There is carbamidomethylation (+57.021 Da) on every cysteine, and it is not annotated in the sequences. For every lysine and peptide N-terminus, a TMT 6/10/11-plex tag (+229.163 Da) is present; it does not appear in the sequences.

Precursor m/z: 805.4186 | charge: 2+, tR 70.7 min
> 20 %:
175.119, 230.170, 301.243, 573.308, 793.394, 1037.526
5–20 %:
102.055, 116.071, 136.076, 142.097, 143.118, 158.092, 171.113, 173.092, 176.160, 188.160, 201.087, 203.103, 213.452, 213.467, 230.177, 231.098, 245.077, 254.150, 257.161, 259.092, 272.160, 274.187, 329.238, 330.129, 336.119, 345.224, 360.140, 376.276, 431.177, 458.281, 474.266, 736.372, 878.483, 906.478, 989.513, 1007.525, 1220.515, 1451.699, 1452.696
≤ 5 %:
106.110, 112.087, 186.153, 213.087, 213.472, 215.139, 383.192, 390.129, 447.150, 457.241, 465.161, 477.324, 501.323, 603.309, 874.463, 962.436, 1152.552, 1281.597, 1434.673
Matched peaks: 230.170: intact tag; 175.119: y1; 573.308: b3; 793.394: b5; 1037.526: y9; 301.243: a1; 345.224: y3; 231.098: internal TE; 136.076: imm Y; 329.238: b1; 158.092: y1-NH3; 143.118: internal GI-CO; 102.055: imm E; 458.281: b2; 736.372: b4; 906.478: b6; 171.113: internal GI; 474.266: y4; 360.140: internal TEE; 336.119: internal DYG; 257.161: y2-NH3; 201.087: internal EA; 173.092: internal EA-CO; 254.150: internal GIT-H2O; 203.103: internal TE-CO; 259.092: internal EE; 245.077: internal ED; 274.187: y2; 878.483: a6; 989.513: b7-H2O; 431.177: internal TEEA; 330.129: internal EEA; 1007.525: b7; 272.160: internal GIT; 215.139: internal IT; 1152.552: y10; 874.463: y8; 465.161: internal EDYG; 603.309: y5; 1281.597: y11; 457.241: y4-NH3; 112.087: imm R-NH3; 213.087: internal TE-H2O
Rank 1: VEDYGITEEAVR
Est. probability: 99%
Modified residues: only the fixed ones
Elemental formula: C67[13C]4H113N16[15N]O25
Precursor error: +1.8 ppm
From protein: General transcription factor IIF subunit 1 (TfIIFalpha, Q05913)
Location: 510-521
Taxon: Drosophila melanogaster
Precursor neutral mass: 1608.823 Da
Residues whose order the peaks leave open: none

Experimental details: organism=Drosophila melanogaster. Enzyme: trypsin. Note that fragmentation was by HCD.